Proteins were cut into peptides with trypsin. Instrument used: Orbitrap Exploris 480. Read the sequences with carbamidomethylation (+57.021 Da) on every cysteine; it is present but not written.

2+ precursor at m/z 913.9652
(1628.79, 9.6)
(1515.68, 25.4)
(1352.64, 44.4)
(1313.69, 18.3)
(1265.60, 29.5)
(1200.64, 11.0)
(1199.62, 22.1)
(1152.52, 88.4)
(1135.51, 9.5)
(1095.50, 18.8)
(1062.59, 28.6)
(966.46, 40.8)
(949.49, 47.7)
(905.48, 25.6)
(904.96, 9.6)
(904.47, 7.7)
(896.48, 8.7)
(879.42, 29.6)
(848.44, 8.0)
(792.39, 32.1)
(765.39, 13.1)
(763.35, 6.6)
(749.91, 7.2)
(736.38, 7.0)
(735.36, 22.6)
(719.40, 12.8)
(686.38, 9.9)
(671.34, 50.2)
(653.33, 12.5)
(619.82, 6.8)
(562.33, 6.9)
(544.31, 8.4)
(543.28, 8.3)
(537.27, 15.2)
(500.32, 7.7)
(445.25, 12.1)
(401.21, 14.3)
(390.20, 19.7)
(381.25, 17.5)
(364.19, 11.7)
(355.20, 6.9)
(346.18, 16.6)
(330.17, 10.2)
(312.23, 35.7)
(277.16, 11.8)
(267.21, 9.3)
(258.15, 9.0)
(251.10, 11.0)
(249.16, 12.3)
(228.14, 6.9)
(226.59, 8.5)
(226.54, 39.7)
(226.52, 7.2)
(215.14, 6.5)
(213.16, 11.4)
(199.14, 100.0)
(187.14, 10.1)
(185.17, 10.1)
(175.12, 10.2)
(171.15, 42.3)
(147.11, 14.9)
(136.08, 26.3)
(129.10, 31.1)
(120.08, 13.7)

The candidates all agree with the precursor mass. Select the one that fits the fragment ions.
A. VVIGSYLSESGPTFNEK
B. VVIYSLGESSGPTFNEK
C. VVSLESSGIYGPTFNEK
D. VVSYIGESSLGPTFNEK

B

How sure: very high, 99%
Annotation:
| m/z | ion |
|---|---|
| 147.11 | y1 |
| 390.20 | y3 |
| 537.27 | y4 |
| 735.36 | y6 |
| 792.39 | y7 |
| 879.42 | y8 |
| 966.46 | y9 |
| 1095.50 | y10 |
| 1152.52 | y11 |
| 1265.60 | y12 |
| 1352.64 | y13 |
| 1515.68 | y14 |
| 1628.79 | y15 |
| 199.14 | b2 |
| 312.23 | b3 |
| 562.33 | b5 |
| 129.10 | y1-H2O |
| 258.15 | y2-H2O |
| 1135.51 | y11-NH3 |
| 544.31 | b5-H2O |
| 171.15 | a2 |
| 904.96 | p-H2O++ |
| 185.17 | internal VI-CO |
| 213.16 | internal VI |
| 249.16 | internal IY-CO |
| 251.10 | internal YS |
| 277.16 | internal IY |
| 346.18 | internal PTF |
| 364.19 | internal IYS |
| 120.08 | imm F |
| 136.08 | imm Y |